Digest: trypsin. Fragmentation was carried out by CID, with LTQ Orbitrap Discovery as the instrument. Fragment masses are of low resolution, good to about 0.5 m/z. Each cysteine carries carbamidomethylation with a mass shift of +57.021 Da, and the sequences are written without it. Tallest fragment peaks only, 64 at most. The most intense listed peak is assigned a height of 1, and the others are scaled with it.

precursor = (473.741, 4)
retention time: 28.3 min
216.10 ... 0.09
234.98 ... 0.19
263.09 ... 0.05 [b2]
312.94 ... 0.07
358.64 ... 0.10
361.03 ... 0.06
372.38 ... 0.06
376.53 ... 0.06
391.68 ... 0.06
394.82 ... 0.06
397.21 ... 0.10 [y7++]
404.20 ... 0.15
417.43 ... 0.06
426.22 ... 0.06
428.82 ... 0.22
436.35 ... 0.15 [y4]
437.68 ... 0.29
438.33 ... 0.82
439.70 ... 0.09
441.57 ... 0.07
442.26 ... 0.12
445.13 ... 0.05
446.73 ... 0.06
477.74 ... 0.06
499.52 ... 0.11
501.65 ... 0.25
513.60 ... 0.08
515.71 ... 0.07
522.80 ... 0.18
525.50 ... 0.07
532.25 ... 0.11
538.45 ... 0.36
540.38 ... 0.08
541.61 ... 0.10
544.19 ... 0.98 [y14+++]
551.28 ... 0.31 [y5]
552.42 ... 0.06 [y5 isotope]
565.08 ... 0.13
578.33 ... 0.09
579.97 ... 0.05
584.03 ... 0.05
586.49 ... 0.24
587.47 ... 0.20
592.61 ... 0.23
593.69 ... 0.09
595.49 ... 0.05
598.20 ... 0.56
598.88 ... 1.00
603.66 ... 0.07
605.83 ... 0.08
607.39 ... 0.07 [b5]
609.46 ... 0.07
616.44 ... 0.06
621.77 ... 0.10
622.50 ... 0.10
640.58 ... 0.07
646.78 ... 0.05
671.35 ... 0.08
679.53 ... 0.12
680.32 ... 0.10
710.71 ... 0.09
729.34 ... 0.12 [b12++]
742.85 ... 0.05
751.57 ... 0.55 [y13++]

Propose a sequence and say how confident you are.
VYKSELNKHIEDGM(ox)GR
Posterior probability: 0.99
Not ruled out: nothing close

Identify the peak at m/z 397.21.
m/z 397.21 is identified as y7++, representing the last 7 residues (IEDGMGR), charge 2+.

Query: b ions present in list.
b2, b5 and b12.